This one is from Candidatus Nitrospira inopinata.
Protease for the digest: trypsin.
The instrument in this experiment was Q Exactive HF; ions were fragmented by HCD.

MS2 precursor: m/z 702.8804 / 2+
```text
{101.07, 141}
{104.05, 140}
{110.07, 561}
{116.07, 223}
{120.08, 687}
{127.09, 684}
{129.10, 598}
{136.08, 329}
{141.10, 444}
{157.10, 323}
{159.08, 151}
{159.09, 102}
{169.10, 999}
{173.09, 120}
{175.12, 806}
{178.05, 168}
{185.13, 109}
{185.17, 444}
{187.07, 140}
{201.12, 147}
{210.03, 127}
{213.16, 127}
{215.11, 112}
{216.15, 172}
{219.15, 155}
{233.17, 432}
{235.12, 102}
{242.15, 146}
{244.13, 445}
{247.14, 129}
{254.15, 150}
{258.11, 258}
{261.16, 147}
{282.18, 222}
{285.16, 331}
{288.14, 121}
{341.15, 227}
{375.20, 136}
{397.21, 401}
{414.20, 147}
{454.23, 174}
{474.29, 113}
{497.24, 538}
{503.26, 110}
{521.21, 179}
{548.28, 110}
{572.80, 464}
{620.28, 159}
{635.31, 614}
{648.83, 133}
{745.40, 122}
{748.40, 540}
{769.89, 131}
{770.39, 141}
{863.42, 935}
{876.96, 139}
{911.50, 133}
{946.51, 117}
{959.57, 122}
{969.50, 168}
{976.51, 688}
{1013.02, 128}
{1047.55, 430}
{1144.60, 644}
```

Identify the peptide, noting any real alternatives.
LFPAIDISQSGTR (prob. 0.99)

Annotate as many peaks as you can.
175.12: y1 +R, 548.28: y5, 635.31: y6 +S, 748.40: y7 +I, 863.42: y8 +D, 976.51: y9 +I, 1047.55: y10 +A, 1144.60: y11 +P, 572.80: y11^2, 261.16: b2 +LF, 233.17: a2, 282.18: int PAI, 397.21: int PAID, 101.07: imm Q, 120.08: imm F